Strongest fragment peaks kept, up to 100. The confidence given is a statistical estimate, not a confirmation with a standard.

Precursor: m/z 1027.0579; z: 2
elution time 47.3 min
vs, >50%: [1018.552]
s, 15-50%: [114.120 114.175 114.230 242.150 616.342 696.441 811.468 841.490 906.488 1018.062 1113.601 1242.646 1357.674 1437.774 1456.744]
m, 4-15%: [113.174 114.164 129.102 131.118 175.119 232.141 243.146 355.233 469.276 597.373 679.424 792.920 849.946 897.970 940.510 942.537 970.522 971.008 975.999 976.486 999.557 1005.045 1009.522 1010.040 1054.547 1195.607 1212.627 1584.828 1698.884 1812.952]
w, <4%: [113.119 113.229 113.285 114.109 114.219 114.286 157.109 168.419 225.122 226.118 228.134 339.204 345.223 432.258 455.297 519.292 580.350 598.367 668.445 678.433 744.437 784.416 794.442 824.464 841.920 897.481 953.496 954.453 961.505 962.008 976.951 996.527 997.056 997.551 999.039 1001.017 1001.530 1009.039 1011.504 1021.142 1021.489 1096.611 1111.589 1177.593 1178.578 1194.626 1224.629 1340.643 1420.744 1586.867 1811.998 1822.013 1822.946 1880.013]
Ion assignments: 175.119 [y1] | 232.141 [y2] | 345.223 [y3] | 432.258 [y4] | 519.292 [y5] | 616.342 [y6] | 744.437 [y7] | 841.490 [y8] | 942.537 [y9] | 999.557 [y10] | 1113.601 [y11] | 1242.646 [y12] | 1357.674 [y13] | 1456.744 [y14] | 1584.828 [y15] | 792.920 [y15++] | 1698.884 [y16] | 849.946 [y16++] | 906.488 [y17++] | 970.522 [y18++] | 242.150 [b2] | 355.233 [b3] | 469.276 [b4] | 597.373 [b5] | 696.441 [b6] | 811.468 [b7] | 940.510 [b8] | 1054.547 [b9] | 1111.589 [b10] | 1212.627 [b11] | 1437.774 [b13] | 157.109 [y1-H2O] | 824.464 [y8-NH3] | 1224.629 [y12-H2O] | 1340.643 [y13-NH3] | 784.416 [y15-NH3++] | 897.481 [y17-H2O++] | 897.970 [y17-NH3++] | 961.505 [y18-H2O++] | 962.008 [y18-NH3++] | 225.122 [b2-NH3] | 580.350 [b5-NH3] | 678.433 [b6-H2O] | 679.424 [b6-NH3] | 794.442 [b7-NH3] | 1194.626 [b11-H2O] | 1195.607 [b11-NH3] | 1420.744 [b13-NH3] | 668.445 [a6] | 1018.062 [parent-H2O++] | 1018.552 [parent-NH3++] | 228.134 [LN internal] | 243.146 [NK internal] | 455.297 [LNKV internal]
Suggested sequence: LQLNKVDENGTPKPSSLGR
P(correct): 99%
Theoretical neutral mass: 2052.0964 Da | Mass error: +2.4 ppm | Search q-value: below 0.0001 | Precursor neutral mass: 2052.101 Da

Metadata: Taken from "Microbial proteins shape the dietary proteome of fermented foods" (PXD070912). The sample: material: tempeh; extract: SDS lysate, S-Trap tryptic peptides. Protease for the digest: trypsin. How were the spectra acquired? On Orbitrap Exploris 480, using HCD.